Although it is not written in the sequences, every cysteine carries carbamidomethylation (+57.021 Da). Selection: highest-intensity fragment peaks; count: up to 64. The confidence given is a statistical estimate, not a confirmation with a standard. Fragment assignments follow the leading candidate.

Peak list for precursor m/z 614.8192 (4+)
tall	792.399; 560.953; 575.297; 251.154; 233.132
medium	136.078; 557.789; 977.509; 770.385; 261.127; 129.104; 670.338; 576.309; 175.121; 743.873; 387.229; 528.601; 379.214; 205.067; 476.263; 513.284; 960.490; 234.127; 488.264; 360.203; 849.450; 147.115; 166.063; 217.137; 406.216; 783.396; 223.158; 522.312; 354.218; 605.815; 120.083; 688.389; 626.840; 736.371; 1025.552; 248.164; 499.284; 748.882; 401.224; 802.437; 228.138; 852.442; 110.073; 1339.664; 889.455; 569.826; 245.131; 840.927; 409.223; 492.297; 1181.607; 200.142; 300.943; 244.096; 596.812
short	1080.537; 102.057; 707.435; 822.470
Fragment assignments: {"175.121": "y1 +R", "360.203": "y3 +GQ", "488.264": "y4 +Q", "575.297": "y5 +S", "688.389": "y6 +I", "802.437": "y7 +N", "889.455": "y8 +S", "960.490": "y9 +A", "406.216": "b7(2+)", "1025.552": "b9 +TI", "513.284": "b9(2+)", "569.826": "b10(2+) +L", "626.840": "b11(2+) +N", "748.882": "b13(2+) +ED", "102.057": "immonium E", "110.073": "immonium H", "136.078": "immonium Y"}
What it could be:
1. KLPHGYDTILNEDASNISQGQR (90%)
Elemental formula: C104H166N32O37
Cleavages seen: 12 of 21
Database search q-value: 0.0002
From protein: ABC transporter ATP-binding protein (RAK27_01380, A0AAW9JUH4)
Observed mass: 2455.248 Da
Order not fixed by the main ion series: K1-D7, T8-I9, E12-D13, G20-Q21

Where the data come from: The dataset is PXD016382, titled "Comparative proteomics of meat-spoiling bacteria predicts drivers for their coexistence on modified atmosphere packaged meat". Sample details: material: bacterial cells; medium: meat simulation medium; time: exponential growth phase. Proteins were proteolysed with trypsin. Acquisition: HCD on Q Exactive HF-X.